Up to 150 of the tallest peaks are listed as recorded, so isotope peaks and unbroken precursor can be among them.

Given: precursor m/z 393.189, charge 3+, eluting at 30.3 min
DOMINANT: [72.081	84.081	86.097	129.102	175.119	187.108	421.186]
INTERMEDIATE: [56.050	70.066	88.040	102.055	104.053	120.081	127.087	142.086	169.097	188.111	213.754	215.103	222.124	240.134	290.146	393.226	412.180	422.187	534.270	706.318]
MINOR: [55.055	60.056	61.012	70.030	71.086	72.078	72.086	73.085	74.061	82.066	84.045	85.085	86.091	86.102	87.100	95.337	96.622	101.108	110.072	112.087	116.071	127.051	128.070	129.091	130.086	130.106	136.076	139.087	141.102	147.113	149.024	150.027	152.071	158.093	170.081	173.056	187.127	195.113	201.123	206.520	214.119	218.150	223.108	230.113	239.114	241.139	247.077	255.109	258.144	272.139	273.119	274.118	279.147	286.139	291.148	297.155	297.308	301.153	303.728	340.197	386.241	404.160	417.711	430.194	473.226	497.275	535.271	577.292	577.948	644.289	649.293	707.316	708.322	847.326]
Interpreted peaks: immonium V (72.08) | immonium V 13C (73.09) | immonium E-H2O (84.05) | immonium K-NH3 (84.08) | immonium K-NH3 13C (85.09) | immonium L/I (86.10) | immonium L/I 13C (87.10) | a1 (88.04) | immonium K (101.11) | immonium E (102.06) | immonium M (104.05) | immonium R-NH3 (112.09) | y1-NH3 (158.09) | int(GD) (173.06) | y1 (175.12) | a2 (187.11) | a2 13C (188.11) | b2 (215.10) | int(EK-H2O) (240.13) | int(EK-H2O) 13C (241.14) | int(EK) (258.14) | y2-H2O (272.14) | y2-NH3 (273.12) | int(GDL) (286.14) | y2 (290.15) | y2 13C (291.15) | int(KGD) (301.15) | y3-NH3 (404.16) | y7++ (417.71) | y3 (421.19) | y3 13C (422.19) | int(EKGD) (430.19) | y8-H2O++ (473.23) | y4 (534.27) | y4 13C (535.27) | b6 (644.29) | y5 (649.29) | y6 (706.32) | y6 13C (707.32) | y6 13C2 (708.32)
Proposed sequence: DVEKGDLMDR
Probability: 99%
Monoisotopic mass: 1176.5445 Da
Share of listed intensity explained: 64%
Species: Fructobacillus tropaeoli
Neutral mass: 1176.545 Da

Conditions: The analysed material came from Fructobacillus tropaeoli. Peptides were produced with trypsin as the protease. Acquired on Q Exactive HF with HCD.